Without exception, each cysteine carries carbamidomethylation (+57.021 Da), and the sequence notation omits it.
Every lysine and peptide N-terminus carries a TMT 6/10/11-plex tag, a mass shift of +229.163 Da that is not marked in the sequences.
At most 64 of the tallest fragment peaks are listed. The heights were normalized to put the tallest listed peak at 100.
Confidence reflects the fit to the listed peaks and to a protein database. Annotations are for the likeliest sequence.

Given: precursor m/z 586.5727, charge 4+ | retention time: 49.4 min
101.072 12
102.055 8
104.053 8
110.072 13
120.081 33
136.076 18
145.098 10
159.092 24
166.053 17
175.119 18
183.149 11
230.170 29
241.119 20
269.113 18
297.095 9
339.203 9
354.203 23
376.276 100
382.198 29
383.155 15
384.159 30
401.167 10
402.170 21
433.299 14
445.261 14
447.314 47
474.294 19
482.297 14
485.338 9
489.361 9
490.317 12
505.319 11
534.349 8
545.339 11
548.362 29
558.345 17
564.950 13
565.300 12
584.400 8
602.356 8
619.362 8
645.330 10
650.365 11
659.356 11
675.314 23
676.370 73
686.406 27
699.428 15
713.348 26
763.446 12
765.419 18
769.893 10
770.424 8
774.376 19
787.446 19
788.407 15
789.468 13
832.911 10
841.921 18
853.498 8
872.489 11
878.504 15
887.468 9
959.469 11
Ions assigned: 376.276: y1 +K, 447.314: y2 +A, 548.362: y3 +T, 959.469: b7, 713.348: b11^2+, 769.893: b12^2+ +I, 841.921: b14^2+ +SG, 832.911: b14-18^2+, 104.053: imm(M), 110.072: imm(H), 230.170: whole tag
Candidates:
  MSLDPADLTHDISGLTAK | probable, 90%
Chemical formula: C96[13C]8H173N23[15N]2O33S; Calculated mass: 2342.2557 Da; Mass error: +2.5 ppm; Backbone bonds with an ion: 7 of 17; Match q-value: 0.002; Organism: Rattus norvegicus; Stretches of unproven order: M1-D7, L8-D11, S13-G14

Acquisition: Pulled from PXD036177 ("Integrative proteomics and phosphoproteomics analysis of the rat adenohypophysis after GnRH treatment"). organism=Rattus norvegicus. Recorded for this sample: material: adenohypophysis; multiplexed conditions: negative control and GnRH (gonadorelin) treated. Proteins were proteolysed with trypsin. Measured on Q Exactive HF (HCD).